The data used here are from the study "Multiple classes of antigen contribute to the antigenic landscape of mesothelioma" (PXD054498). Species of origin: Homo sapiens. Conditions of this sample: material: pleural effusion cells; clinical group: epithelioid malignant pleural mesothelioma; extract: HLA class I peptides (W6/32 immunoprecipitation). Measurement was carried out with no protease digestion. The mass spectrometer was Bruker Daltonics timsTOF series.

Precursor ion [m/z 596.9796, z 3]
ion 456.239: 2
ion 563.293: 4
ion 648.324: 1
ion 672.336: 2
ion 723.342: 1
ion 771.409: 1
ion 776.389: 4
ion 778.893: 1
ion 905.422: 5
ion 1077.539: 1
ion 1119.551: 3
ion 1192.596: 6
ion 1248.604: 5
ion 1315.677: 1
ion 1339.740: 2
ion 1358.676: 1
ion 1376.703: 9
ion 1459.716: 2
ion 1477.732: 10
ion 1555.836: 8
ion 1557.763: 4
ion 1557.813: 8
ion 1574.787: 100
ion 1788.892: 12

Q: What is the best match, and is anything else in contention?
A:
1) TLPTKETIEQEKRSE 99%

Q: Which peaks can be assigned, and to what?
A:
456.239  int PTKE
563.293  y14+++
648.324  y5
771.409  b7
776.389  y6
778.893  y13-H2O++
905.422  y7
1119.551  y9
1248.604  y10
1358.676  y11-H2O
1459.716  y12-H2O
1477.732  y12
1557.763  y13-NH3
1574.787  y13
1788.892  p